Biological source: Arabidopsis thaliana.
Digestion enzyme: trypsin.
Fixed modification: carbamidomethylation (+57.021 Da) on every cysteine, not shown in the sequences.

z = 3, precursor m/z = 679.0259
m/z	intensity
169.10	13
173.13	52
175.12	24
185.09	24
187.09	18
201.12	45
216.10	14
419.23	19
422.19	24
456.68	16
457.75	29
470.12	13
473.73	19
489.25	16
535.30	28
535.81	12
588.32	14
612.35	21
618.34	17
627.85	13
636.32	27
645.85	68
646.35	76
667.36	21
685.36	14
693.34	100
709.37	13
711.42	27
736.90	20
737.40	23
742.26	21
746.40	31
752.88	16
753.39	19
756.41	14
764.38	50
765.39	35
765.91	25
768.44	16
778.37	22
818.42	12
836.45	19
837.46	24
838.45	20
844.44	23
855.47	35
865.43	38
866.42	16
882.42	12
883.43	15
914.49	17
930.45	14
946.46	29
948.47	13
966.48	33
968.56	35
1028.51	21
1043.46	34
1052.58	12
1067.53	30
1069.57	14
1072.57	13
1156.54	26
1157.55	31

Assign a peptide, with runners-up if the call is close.
  ARPSSLVGSITTTAGTLSCR, confident

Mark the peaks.
y6 (693.34), y7 (764.38), y8 (865.43), b10 (968.56), b9 (855.47), y9 (966.48), y10 (1067.53), y5 (636.32), b7 (711.42), y3 (422.19), y1 (175.12), b9-H2O (837.46), b6 (612.35), b9-NH3 (838.45), b9-H2O++ (419.23), b8 (768.44), y9-H2O (948.47), b13-NH3++ (627.85), b11-NH3 (1052.58)

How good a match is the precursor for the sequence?
The error is +1.5 ppm, given a calculated m/z of 679.0249.

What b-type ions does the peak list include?
b6, b7, b8, b9 and b10.

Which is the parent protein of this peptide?
Putative pectate lyase 11 (At3g27400, Q9LTZ0), residues 388 to 407; it is shared, with other genes numbering 4.